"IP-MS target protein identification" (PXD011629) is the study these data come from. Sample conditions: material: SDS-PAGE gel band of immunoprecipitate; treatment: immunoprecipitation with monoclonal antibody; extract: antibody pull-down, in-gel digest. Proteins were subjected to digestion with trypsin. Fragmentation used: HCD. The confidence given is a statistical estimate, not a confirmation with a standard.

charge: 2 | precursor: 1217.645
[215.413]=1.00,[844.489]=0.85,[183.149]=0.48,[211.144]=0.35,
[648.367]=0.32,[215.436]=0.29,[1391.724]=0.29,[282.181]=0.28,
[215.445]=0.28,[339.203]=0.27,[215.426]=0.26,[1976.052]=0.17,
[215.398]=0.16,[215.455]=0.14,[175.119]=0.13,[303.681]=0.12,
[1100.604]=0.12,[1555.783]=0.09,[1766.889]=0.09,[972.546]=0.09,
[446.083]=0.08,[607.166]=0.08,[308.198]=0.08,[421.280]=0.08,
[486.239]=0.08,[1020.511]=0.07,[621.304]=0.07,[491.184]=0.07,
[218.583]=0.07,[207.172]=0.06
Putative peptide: AIPLPIQM[Oxidation]YYQQQPVSTSVVR (prob. 90%)
Modified residues: oxidation on M8 | Chemical formula: C110H176N28O32S | Matched intensity: 41% | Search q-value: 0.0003 | Source protein: AT-rich interactive domain-containing protein 2 (ARID2, Q68CP9) | Protein positions: 603-623 | Precursor neutral mass: 2433.275 Da | Order taken from the database: A1-P3, P5-Y9, Y10-Q11, P14-V15, S16-V20
Marked peaks:
175.119,y(1)
282.181,b(3)
308.198,internal PLP
339.203,internal PIQ
421.280,internal IPLP
486.239,internal PIQM[Oxidation]
648.367,y(6)
844.489,y(8)
972.546,y(9)
1020.511,y(17) 2+
1100.604,y(10)
1391.724,y(12)